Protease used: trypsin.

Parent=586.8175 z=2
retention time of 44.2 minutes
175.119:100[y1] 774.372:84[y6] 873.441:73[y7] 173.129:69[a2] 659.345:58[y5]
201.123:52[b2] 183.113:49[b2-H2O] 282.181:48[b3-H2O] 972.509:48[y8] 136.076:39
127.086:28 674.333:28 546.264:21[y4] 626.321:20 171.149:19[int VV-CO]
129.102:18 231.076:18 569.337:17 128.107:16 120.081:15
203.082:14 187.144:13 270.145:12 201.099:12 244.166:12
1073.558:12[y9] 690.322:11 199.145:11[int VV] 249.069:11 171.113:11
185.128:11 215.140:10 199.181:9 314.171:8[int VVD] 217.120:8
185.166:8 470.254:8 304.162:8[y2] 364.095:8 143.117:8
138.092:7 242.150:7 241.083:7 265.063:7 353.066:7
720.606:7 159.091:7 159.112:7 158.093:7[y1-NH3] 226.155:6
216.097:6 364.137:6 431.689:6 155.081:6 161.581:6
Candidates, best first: {"VTVVDINQER": 0.99}
Error: +0.6 ppm; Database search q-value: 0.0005; Source protein: UDP-glucose 6-dehydrogenase (PTSG_00388, F2TWC2); Position in protein: 31-40; Organism: Salpingoeca rosetta; Residues the ladder does not order: N7-Q8